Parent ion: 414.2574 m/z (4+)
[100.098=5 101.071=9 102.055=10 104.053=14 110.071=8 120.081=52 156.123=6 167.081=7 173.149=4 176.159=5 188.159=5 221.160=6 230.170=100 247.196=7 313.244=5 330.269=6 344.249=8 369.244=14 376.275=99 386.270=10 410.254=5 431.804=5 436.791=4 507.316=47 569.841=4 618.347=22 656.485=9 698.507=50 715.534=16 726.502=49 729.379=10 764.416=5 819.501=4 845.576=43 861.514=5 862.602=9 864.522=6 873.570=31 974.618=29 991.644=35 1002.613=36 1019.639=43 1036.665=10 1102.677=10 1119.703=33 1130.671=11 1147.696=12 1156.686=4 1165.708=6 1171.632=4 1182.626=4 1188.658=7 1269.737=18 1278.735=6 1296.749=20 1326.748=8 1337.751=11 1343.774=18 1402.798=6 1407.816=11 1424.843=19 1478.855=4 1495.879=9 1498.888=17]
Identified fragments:
376.28: y_1
507.32: y_2
764.42: y_4
386.27: b_1
1019.64: b_4
1147.70: b_5
1278.74: b_6
618.35: y_3-NH3
726.50: b_2-NH3
873.57: b_3-NH3
1002.61: b_4-NH3
1130.67: b_5-NH3
715.53: a_2
862.60: a_3
991.64: a_4
1119.70: a_5
101.07: immonium Q
102.06: immonium E
104.05: immonium M
120.08: immonium F
230.17: intact tag
Best hit: [+229.1629]-RK[+229.1629]FEQMK[+229.1629] (0.98)
Chemical formula: C66[13C]12H131N16[15N]3O17S
Mass error: +0.0 ppm
Bonds covered: 5 of 6
Taxon: Homo sapiens
Order not shown by the fragments: K2-F3

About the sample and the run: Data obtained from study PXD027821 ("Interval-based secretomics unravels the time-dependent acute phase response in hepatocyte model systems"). The sample was sourced from Homo sapiens. Sample details: material: secretome (cell culture supernatant). The sample was digested using trypsin. Spectra from Q Exactive.